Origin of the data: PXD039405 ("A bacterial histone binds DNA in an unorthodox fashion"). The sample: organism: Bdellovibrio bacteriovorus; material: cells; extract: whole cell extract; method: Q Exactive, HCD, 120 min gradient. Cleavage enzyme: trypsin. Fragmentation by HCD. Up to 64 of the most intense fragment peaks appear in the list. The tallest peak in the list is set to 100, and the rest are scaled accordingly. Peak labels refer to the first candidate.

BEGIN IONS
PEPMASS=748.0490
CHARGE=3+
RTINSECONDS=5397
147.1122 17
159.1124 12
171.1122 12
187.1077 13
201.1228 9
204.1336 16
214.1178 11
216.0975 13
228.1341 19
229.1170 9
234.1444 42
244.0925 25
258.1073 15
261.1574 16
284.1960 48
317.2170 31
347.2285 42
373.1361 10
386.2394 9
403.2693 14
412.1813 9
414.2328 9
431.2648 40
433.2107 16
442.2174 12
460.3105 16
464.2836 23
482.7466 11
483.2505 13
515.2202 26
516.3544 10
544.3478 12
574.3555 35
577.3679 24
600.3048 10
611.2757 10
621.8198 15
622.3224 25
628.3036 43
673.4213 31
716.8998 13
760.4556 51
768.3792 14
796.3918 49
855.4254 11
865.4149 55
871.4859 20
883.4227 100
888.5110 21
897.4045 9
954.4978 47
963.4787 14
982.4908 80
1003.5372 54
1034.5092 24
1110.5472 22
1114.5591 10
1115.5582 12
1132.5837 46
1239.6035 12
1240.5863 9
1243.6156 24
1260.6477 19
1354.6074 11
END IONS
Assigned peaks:
147.11 → y1
159.11 → internal SV-CO
187.11 → internal SV
201.12 → internal LS
214.12 → internal VN
216.10 → a2
228.13 → internal VQ
234.14 → y2
244.09 → b2
258.11 → internal QE
347.23 → y3
373.14 → internal QED
414.23 → internal SVNI
433.21 → b8-H2O²⁺
442.22 → b8²⁺
460.31 → y4
482.75 → b9-H2O²⁺
483.25 → b9-H2O²⁺+i
515.22 → b4
574.36 → y5
600.30 → a5
611.28 → b5-NH3
621.82 → y11-H2O²⁺
628.30 → b5
673.42 → y6
760.46 → y7
796.39 → b7
855.43 → a8
865.41 → b8-H2O
871.49 → y8-NH3
883.42 → b8
888.51 → y8
954.50 → a9
982.49 → b9
1003.54 → y9
1110.55 → b10
1114.56 → y10-H2O
1115.56 → y10-NH3
1132.58 → y10
1239.60 → b11
1243.62 → y11-NH3
1260.65 → y11
1354.61 → b12
Best candidate: NEDRLPASVQEDQSVNILSK (0.99)
PTMs: none
Monoisotopic mass: 2241.1237 Da
Error: +0.7 ppm
Source protein: EfeO-type cupredoxin-like domain-containing protein (B9G79_14545, A0A1Z3NDI5)
Location: 25-44
Neutral mass: 2241.125 Da
Residues whose order the peaks leave open: N1-E2, D3-R4, P6-A7